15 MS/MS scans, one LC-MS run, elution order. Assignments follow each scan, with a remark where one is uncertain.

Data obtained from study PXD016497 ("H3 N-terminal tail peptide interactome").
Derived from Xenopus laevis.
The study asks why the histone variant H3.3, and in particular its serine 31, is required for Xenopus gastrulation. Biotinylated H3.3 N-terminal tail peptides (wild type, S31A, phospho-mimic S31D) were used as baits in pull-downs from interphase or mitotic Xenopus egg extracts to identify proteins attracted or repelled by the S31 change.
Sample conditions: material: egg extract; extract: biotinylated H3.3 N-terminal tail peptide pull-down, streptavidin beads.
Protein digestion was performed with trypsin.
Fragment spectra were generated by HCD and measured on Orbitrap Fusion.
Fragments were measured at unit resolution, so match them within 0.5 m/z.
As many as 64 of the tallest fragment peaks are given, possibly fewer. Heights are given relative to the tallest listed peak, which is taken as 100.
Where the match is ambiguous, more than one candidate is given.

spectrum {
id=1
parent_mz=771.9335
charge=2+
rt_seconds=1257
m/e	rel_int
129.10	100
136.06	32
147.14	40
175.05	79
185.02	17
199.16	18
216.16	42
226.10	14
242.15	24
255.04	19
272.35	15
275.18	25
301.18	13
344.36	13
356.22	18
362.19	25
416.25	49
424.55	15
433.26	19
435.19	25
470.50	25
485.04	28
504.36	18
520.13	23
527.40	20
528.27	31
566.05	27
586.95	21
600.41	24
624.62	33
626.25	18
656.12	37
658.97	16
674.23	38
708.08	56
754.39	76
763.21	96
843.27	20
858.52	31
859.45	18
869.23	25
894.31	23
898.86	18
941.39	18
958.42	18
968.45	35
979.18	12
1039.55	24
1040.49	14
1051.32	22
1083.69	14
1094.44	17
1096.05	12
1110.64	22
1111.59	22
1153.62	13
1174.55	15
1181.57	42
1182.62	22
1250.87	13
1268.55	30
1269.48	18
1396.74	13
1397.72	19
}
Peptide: DLDRIAGQVAAASKK (prob. 99%)
Mass error: -0.1 ppm
What each peak is: 147.14 y_1; 275.18 y_2; 362.19 y_3; 433.26 y_4; 504.36 y_5; 674.23 y_7; 859.45 y_9; 600.41 y_12++; 435.19 b_8++; 968.45 b_9; 1039.55 b_10; 1110.64 b_11; 1181.57 b_12; 1268.55 b_13; 1396.74 b_14; 129.10 y_1-H2O; 1153.62 a_12; 763.21 parent-H2O++; 1040.49 b_10 iso1; 1269.48 b_13 iso1

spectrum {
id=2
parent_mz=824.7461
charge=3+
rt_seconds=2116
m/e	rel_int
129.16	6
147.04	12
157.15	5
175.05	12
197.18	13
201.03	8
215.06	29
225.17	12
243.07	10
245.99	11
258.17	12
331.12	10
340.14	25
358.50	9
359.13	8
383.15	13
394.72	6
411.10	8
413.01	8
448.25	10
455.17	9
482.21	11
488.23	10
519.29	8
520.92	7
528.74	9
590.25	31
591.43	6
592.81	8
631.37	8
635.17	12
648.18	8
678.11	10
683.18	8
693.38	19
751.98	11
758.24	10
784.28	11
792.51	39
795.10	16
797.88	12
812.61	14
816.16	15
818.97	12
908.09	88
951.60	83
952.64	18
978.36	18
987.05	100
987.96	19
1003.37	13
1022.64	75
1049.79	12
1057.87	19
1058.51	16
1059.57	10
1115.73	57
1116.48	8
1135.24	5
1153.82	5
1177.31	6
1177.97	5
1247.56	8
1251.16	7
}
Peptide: ELDAAASPEEKTRLNEELTEAR (prob. 90%)
Mass error: +1.0 ppm
What each peak is: 175.05 y_1; 245.99 y_2; 795.10 y_13++; 908.09 y_15++; 951.60 y_16++; 987.05 y_17++; 1022.64 y_18++; 1057.87 y_19++; 1115.73 y_20++; 243.07 b_2; 1049.79 b_19++; 157.15 y_1-H2O; 225.17 b_2-H2O; 340.14 b_3-H2O; 411.10 b_4-H2O; 482.21 b_5-H2O; 215.06 a_2 or b_4++; 818.97 parent-H2O+++

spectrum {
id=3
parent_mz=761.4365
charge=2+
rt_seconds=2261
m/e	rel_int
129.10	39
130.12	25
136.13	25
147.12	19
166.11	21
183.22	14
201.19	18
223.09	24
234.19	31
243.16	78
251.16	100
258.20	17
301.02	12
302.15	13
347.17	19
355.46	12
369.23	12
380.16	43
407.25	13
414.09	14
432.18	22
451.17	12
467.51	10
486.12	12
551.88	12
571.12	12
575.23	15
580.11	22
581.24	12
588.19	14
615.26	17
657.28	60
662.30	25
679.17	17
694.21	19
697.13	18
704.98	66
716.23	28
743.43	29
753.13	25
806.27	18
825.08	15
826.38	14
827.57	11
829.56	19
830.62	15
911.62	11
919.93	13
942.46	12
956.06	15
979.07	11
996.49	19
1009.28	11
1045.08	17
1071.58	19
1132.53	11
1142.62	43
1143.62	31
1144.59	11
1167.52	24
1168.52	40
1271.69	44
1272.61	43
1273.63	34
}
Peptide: LHEAEILKQLAEK (prob. 99%)
Mass error: +1.4 ppm
What each peak is: 147.12 y_1; 347.17 y_3; 829.56 y_7; 942.46 y_8; 1071.58 y_9; 1142.62 y_10; 1271.69 y_11; 704.98 y_12++; 251.16 b_2; 380.16 b_3; 451.17 b_4; 580.11 b_5; 806.27 b_7; 129.10 y_1-H2O; 223.09 a_2; 1143.62 y_10 iso1; 1272.61 y_11 iso1

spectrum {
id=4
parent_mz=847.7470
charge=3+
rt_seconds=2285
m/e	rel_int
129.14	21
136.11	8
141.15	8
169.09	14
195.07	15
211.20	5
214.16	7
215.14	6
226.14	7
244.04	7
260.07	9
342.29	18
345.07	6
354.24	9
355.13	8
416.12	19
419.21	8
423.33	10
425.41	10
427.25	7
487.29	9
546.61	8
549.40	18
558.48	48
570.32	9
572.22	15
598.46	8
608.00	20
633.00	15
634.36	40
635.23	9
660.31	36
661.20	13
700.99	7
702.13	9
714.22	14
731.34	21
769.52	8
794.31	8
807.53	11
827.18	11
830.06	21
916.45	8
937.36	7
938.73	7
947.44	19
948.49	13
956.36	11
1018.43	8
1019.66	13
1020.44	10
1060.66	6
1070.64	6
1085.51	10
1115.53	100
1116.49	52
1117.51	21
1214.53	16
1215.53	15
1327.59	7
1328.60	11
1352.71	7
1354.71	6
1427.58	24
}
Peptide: GDAEKPQQTSGDLVPASEAPSELSK (prob. 99%)
Mass error: -2.0 ppm
What each peak is: 660.31 y_6; 731.34 y_7; 947.44 y_9; 1018.43 y_10; 1115.53 y_11; 558.48 y_11++; 794.31 y_16++; 1085.51 y_21++; 244.04 b_3; 129.14 y_1-H2O; 226.14 b_3-H2O; 937.36 b_9-H2O; 345.07 a_4; 608.00 y_12++ or b_12++; 714.22 b_14++ or y_7-NH3; 1214.53 b_12 or y_12; 661.20 y_6 iso1; 948.49 y_9 iso1; 1116.49 y_11 iso1

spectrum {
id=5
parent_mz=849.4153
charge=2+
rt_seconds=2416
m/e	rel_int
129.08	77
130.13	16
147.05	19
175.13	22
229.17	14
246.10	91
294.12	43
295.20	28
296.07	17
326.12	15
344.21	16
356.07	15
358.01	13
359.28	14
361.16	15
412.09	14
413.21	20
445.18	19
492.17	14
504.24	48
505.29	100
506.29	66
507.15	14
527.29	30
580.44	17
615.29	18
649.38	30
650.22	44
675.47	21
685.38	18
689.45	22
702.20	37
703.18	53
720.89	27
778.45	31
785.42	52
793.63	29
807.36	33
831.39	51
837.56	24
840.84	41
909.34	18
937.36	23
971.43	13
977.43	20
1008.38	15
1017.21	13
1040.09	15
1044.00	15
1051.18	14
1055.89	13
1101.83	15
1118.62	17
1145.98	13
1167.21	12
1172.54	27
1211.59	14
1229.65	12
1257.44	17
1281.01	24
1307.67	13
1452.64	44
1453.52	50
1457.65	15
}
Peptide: GVFREATTDFNVDAR (prob. 90%)
Mass error: -0.5 ppm
What each peak is: 175.13 y_1; 246.10 y_2; 361.16 y_3; 937.36 y_8; 977.43 b_9; 1452.64 b_13; 229.17 y_2-NH3; 129.08 a_2; 840.84 parent-H2O++; 1453.52 b_13 iso1

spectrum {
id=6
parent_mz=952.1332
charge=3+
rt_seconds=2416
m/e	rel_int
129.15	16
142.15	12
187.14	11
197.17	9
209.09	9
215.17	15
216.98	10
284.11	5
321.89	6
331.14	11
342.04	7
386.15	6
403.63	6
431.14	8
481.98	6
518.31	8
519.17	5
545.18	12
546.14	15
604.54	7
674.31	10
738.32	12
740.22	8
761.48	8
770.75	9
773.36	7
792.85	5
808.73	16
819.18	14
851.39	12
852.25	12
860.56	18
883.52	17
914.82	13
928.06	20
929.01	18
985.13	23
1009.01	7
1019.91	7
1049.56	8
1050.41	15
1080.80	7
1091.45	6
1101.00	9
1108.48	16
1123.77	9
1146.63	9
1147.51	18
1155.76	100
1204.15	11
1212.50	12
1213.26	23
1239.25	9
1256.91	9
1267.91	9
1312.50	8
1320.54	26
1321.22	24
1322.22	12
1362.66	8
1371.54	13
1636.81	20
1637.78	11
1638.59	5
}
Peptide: ITSENPDEGFKPSSGTVQELNFRSSK (prob. 99%)
Mass error: -0.1 ppm
What each peak is: 738.32 y_6; 851.39 y_7; 1108.48 y_9; 604.54 y_10++; 1636.81 y_15; 819.18 y_15++; 985.13 y_18++; 1049.56 y_19++; 1155.76 y_21++; 1212.50 y_22++; 808.73 y_22+++; 1320.54 y_24++; 1371.54 y_25++; 215.17 b_2; 431.14 b_4; 545.18 b_5; 321.89 b_6++; 1267.91 b_23++; 129.15 y_1-H2O; 216.98 y_2-NH3; 1091.45 y_9-NH3; 761.48 y_14-H2O++; 1146.63 y_21-H2O++; 197.17 b_2-H2O; 284.11 b_3-H2O; 740.22 b_7-NH3; 187.14 a_2; 770.75 y_14++ or y_21+++; 1050.41 b_20-NH3++ or b_20-H2O++; 1637.78 y_15 iso1

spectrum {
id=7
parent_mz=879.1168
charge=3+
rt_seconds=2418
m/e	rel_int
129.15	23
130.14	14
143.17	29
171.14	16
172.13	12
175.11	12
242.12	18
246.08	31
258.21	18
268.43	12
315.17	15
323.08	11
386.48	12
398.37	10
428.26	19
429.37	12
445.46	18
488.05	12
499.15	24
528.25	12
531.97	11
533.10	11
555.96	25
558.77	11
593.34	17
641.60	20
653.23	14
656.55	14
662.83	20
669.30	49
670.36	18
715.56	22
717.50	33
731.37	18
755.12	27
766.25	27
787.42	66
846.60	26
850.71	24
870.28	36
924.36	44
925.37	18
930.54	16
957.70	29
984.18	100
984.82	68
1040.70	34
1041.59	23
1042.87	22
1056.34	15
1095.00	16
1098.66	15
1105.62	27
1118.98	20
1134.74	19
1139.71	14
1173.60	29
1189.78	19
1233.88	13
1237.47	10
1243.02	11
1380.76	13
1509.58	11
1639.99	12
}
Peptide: VAAGEKIPMTQEEITLHGHAFEAR (prob. 99%)
Mass error: +2.3 ppm
What each peak is: 175.11 y_1; 246.08 y_2; 593.34 y_5; 787.42 y_7; 924.36 y_8; 1380.76 y_12; 1509.58 y_13; 755.12 y_13++; 870.28 y_15++; 984.18 y_17++; 656.55 y_17+++; 1040.70 y_18++; 171.14 b_2; 242.12 b_3; 428.26 b_5; 669.30 b_7; 766.25 b_8; 1237.47 b_12-H2O; 143.17 a_2; 528.25 a_6; 670.36 b_7 iso1; 925.37 y_8 iso1

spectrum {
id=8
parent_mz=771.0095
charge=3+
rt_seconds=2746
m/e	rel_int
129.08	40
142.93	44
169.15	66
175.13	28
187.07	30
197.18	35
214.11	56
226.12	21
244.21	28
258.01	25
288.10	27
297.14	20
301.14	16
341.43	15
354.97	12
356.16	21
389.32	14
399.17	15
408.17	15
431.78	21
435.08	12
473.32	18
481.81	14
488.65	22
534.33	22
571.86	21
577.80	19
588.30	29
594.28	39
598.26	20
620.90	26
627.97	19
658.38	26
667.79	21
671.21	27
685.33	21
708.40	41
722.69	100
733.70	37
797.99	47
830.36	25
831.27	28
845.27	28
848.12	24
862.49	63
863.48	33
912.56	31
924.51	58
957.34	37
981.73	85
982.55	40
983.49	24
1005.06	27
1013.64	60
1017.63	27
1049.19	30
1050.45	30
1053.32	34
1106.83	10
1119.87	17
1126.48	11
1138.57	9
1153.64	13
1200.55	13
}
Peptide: AAAADGMEQMEM(ox)DESRGGIGLR (prob. 65%); else AAAADGMEQM(ox)EMDESRGGIGLR (prob. 30%)
What each peak is, assuming the first: 175.13 y_1; 288.10 y_2; 733.70 y_13++; 797.99 y_14++; 862.49 y_15++; 1013.64 y_18++; 1049.19 y_19++; 142.93 b_2; 214.11 b_3; 588.30 b_7; 845.27 b_9; 1005.06 y_18-H2O++

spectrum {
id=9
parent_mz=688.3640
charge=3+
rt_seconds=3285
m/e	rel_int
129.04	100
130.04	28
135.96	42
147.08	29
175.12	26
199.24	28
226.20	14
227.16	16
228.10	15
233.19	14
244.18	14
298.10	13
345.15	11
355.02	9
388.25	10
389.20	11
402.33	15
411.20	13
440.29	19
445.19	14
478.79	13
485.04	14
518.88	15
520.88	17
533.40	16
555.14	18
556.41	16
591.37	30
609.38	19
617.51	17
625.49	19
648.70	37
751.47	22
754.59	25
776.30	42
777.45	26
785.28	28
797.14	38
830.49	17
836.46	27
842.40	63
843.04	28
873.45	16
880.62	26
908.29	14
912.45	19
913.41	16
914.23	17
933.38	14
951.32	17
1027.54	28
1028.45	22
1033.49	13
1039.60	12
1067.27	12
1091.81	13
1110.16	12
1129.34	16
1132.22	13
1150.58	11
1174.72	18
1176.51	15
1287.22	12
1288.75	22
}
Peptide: AANVRVVSDDFLKEVESGK (prob. 90%)
Mass error: +0.3 ppm
What each peak is: 147.08 y_1; 776.30 y_7; 445.19 y_8++; 518.88 y_9++; 485.04 y_13+++; 797.14 b_8; 912.45 b_9; 1027.54 b_10; 1174.72 b_11; 129.04 y_1-H2O or b_3++; 777.45 y_7 iso1; 1028.45 b_10 iso1

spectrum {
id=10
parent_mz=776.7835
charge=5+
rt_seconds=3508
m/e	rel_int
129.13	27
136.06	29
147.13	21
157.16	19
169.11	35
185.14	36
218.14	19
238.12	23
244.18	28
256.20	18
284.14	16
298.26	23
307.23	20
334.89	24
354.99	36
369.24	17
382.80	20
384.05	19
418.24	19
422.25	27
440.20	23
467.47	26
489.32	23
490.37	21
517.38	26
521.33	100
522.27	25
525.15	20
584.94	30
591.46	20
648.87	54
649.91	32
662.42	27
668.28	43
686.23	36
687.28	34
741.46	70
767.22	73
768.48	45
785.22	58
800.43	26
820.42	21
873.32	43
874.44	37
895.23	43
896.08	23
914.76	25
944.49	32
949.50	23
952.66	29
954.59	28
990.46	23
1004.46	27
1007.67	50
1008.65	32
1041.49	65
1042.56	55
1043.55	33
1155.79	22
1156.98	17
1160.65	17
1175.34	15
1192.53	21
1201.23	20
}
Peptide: PGEATETVPAAEQELHQPQVESAPSPSAPAEGAVVAEAK (prob. 90%)
Mass error: +0.0 ppm
What each peak is: 147.13 y_1; 218.14 y_2; 418.24 y_4; 517.38 y_5; 873.32 y_9; 944.49 y_10; 1041.49 y_11; 521.33 y_11++; 648.87 y_14++; 284.14 b_3; 354.99 b_4; 584.94 b_6; 686.23 b_7; 785.22 b_8; 895.23 b_17++; 1007.67 b_19++; 767.22 b_8-H2O

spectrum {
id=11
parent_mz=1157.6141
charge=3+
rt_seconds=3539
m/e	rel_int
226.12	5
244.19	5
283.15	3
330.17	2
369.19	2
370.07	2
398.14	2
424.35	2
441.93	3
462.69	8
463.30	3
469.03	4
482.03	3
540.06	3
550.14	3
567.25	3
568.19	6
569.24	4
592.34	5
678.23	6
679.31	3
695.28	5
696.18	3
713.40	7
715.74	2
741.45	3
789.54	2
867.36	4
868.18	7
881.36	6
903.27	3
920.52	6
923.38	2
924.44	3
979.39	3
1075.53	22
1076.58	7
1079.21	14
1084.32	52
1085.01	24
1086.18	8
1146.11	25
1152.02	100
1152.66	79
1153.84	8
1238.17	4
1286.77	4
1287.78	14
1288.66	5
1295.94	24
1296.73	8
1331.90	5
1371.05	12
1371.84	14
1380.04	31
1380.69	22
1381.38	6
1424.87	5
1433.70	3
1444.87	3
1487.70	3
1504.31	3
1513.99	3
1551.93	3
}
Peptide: QSGPQSQPAPLNVPPPAAPVLGTINDENRRPPR (prob. 90%)
Mass error: +0.8 ppm
What each peak is: 369.19 y_3; 924.44 y_7; 462.69 y_7++; 1424.87 y_12; 903.27 y_16++; 1084.32 y_20++; 1295.94 y_24++; 1380.04 y_26++; 370.07 b_4; 713.40 b_7; 881.36 b_9; 1371.05 y_26-H2O++; 567.25 b_6-H2O; 695.28 b_7-H2O; 1287.78 b_13-NH3; 789.54 b_16-H2O++; 1075.53 y_20-H2O++ or y_20-NH3++; 1152.02 parent-H2O+++; 696.18 b_7-H2O iso1; 1288.66 b_13-NH3 iso1

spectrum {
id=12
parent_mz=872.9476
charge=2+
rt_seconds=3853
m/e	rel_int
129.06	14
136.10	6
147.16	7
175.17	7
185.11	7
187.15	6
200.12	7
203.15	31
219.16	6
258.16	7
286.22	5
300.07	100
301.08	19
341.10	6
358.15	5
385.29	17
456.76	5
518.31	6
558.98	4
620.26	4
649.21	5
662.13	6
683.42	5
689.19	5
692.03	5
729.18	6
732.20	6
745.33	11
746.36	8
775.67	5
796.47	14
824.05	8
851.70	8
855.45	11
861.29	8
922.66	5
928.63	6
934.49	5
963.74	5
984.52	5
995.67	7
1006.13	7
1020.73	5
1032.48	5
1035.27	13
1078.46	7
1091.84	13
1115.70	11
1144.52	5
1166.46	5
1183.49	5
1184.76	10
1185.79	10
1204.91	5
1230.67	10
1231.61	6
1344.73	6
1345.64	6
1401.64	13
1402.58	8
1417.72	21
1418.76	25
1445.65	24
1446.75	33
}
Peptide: AQLTRLLSTMDNTPPS (prob. 99%)
Mass error: -1.1 ppm
What each peak is: 203.15 y_2; 300.07 y_3; 200.12 b_2; 683.42 b_6; 796.47 b_7; 984.52 b_9; 1115.70 b_10; 1230.67 b_11; 1344.73 b_12; 1445.65 b_13; 185.11 y_2-H2O; 855.45 a_8; 1417.72 a_13; 1231.61 b_11 iso1; 1345.64 b_12 iso1

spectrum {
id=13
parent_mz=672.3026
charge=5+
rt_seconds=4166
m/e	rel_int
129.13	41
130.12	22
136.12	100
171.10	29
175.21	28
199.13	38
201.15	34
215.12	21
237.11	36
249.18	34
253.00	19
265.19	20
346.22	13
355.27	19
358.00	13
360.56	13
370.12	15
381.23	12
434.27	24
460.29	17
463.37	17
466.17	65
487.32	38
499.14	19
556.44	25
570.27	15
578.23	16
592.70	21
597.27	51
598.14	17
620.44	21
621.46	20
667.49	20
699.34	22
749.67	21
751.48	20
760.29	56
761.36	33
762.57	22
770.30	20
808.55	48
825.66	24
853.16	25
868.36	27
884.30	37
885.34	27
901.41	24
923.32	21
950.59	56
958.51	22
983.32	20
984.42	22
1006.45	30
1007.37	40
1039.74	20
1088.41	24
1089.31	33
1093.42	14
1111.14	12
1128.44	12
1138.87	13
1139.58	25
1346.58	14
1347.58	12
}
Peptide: SFHDPNGEVVTYISEAHEHDGYLYMGSFR (prob. 90%)
Mass error: -2.0 ppm
What each peak is: 175.21 y_1; 466.17 y_4; 597.27 y_5; 760.29 y_6; 1093.42 y_9; 1006.45 y_17++; 1088.41 y_18++; 1138.87 y_19++; 825.66 y_21+++; 884.30 b_8; 983.32 b_9; 592.70 b_11++; 1346.58 b_12; 1007.37 b_18++; 136.12 imm(Y); 598.14 y_5 iso1; 761.36 y_6 iso1; 885.34 b_8 iso1; 1347.58 b_12 iso1

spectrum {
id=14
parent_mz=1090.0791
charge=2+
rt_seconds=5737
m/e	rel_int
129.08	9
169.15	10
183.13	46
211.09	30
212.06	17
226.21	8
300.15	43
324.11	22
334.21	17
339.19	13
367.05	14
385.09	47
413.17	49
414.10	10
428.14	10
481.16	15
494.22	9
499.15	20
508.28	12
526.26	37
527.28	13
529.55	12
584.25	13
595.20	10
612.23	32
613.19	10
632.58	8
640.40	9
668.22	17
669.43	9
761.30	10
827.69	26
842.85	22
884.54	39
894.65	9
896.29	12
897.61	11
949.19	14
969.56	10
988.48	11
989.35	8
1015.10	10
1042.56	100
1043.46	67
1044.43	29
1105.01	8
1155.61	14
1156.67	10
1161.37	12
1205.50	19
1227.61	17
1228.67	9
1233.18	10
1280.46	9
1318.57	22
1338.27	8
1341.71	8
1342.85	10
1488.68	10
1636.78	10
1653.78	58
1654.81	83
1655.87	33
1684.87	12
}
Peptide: SDPILPNTDAIPLAESAVLDK (prob. 90%)
Mass error: +0.8 ppm
What each peak is: 761.30 y_7; 1042.56 y_10; 1155.61 y_11; 1341.71 y_13; 1653.78 y_16; 827.69 y_16++; 300.15 b_3; 413.17 b_4; 526.26 b_5; 129.08 y_1-H2O; 1636.78 y_16-NH3; 508.28 b_5-H2O; 385.09 a_4; 414.10 b_4 iso1; 1043.46 y_10 iso1; 1156.67 y_11 iso1

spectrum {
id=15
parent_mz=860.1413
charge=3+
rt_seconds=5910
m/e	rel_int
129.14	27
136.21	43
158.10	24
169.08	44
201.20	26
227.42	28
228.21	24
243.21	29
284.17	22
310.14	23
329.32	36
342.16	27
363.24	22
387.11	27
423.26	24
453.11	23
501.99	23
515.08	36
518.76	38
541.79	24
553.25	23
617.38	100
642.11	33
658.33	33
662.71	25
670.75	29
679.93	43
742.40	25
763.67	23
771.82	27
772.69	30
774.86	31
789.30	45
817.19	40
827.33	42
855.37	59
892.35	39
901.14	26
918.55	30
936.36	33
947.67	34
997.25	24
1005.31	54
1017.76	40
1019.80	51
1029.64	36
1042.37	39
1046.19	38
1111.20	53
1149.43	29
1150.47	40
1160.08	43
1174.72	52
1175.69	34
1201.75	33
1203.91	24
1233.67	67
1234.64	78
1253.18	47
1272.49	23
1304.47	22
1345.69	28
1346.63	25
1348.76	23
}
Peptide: VDNPDPERLIPVPMISFKELLR (prob. 90%)
Mass error: +1.2 ppm
What each peak is: 201.20 y_3++; 658.33 y_5; 892.35 y_7; 1005.31 y_8; 1233.67 y_10; 617.38 y_10++; 771.82 y_13++; 515.08 y_13+++; 1019.80 y_17++; 827.33 y_21+++; 518.76 b_9++; 1149.43 b_10; 1345.69 b_12; 158.10 y_1-NH3; 1346.63 b_12 iso1